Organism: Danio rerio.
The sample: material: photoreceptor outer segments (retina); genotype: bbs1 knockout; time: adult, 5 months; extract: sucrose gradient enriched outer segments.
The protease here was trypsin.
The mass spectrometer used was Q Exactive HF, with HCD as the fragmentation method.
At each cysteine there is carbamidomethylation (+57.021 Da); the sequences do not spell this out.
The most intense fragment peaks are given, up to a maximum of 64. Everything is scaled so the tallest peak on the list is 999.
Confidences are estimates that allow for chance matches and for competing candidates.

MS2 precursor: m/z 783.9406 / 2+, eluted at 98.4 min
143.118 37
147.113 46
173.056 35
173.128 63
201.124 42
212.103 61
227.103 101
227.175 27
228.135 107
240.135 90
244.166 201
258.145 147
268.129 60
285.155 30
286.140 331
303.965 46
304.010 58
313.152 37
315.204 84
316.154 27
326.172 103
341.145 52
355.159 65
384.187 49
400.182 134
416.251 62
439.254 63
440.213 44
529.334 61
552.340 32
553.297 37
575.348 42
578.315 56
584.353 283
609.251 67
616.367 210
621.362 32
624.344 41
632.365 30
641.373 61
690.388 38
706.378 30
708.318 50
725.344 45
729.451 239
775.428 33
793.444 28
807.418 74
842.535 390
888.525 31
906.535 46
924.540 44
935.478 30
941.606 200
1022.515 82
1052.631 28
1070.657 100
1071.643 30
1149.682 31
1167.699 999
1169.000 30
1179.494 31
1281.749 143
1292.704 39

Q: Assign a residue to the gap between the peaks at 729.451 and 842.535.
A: Gap of 113.084 observed, consistent with residue mass 113.084 for leucine or isoleucine (L/I).

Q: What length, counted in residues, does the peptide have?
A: Peptide length = 15 residues.

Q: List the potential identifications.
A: DGINPEVLISLTAPK - almost certain, 99%

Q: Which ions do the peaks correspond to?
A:
m/z 147.11: y1
m/z 173.06: b2
m/z 173.13: int. IS-CO
m/z 201.12: int. IS
m/z 212.10: int. NP
m/z 227.10: int. PE
m/z 227.18: int. LI
m/z 228.14: int. IN
m/z 244.17: y2
m/z 258.15: a3
m/z 268.13: b3-H2O
m/z 285.16: int. GIN
m/z 286.14: b3
m/z 315.20: y3
m/z 326.17: int. PEV
m/z 341.15: int. NPE
m/z 400.18: b4
m/z 416.25: y4
m/z 439.25: int. PEVL
m/z 440.21: int. NPEV
m/z 529.33: y5
m/z 552.34: int. PEVLI
m/z 575.35: y11-H2O++
m/z 584.35: y11++
m/z 609.25: b6-NH3
m/z 616.37: y6
m/z 632.37: y12-H2O++
m/z 641.37: y12++
m/z 708.32: b7-NH3
m/z 725.34: b7
m/z 729.45: y7
m/z 775.43: parent-NH3++
m/z 842.54: y8
m/z 941.61: y9
m/z 1052.63: y10-H2O
m/z 1149.68: y11-H2O
m/z 1167.70: y11
m/z 1281.75: y12
Likely interfering peptide: APNTPASGANGDGSMSQTQSGSTVK [z=3] - b4 384.19, y6 578.32, y7 706.38, y8 807.42, y9 935.48, y10 1022.52